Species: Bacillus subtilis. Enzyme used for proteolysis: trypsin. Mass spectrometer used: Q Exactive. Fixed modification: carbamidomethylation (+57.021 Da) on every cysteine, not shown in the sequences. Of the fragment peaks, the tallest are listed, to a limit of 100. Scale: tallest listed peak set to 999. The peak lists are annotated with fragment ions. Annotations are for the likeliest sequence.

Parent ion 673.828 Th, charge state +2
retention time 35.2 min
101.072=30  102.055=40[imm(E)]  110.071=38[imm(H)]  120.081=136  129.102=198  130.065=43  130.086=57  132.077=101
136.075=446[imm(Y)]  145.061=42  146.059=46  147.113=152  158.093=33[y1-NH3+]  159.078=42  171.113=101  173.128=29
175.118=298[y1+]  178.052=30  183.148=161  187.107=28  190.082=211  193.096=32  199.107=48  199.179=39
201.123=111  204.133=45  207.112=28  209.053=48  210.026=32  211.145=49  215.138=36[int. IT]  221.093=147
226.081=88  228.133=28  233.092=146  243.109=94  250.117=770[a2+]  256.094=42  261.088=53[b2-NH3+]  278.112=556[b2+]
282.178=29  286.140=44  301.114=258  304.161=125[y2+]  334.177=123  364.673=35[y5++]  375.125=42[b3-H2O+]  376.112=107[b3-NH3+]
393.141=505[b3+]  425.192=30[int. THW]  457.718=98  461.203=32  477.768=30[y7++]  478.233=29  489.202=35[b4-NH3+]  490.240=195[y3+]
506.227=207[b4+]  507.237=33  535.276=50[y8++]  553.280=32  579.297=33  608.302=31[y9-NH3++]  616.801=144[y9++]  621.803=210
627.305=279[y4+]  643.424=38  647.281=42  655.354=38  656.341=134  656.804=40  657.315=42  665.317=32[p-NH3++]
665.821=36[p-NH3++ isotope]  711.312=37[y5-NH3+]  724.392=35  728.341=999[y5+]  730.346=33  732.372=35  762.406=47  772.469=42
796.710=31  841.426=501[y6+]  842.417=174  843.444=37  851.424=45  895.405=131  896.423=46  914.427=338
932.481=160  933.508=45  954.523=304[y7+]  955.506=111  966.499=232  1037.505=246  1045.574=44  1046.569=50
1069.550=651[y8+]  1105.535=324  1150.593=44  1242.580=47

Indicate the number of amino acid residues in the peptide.
Peptide length = 10 residues.

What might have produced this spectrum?
NYDLITHWER
ID confidence: high

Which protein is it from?
Probable superoxide dismutase [Fe] (sodF, O35023), residues 131 to 140.

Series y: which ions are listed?
y1, y2, y3, y4, y5, y6, y7, y8 and y9.

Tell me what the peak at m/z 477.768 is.
m/z 477.768 is y7++: the last 7 residues (LITHWER), charge 2+.